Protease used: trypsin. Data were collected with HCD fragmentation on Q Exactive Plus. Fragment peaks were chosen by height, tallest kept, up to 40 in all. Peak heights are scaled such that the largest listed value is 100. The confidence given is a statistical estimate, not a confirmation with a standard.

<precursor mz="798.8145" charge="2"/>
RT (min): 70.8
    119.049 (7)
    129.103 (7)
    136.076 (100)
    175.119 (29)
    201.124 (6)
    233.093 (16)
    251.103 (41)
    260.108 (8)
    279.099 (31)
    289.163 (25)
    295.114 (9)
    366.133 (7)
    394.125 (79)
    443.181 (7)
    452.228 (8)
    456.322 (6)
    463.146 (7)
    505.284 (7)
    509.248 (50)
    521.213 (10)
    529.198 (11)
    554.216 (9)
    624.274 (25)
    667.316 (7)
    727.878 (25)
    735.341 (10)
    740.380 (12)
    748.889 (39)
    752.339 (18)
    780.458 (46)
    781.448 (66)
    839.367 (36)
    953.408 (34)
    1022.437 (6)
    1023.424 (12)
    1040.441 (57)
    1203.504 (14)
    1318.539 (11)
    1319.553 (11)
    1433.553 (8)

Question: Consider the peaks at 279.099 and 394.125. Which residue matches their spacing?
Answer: A gap of 115.026 fits aspartate (D), residue mass 115.027.

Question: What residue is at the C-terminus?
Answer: R, arginine.

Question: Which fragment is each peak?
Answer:
- y1, 175.119
- y3, 289.163
- y4, 452.228
- y5, 509.248
- y6, 624.274
- y7, 752.339
- y8, 839.367
- y9, 953.408
- y10, 1040.441
- y11, 1203.504
- y12, 1318.539
- y13, 1433.553
- b2, 279.099
- b3, 394.125
- y10-H2O, 1022.437
- y10-NH3, 1023.424
- a2, 251.103
- a3, 366.133
- immonium Y, 136.076
- y12 isotope, 1319.553

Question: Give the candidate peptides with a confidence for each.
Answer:
1. YDDYSNSQDGYGGR, 99%

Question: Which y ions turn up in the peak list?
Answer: y1, y3, y4, y5, y6, y7, y8, y9, y10, y11, y12 and y13.

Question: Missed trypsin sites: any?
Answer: Zero.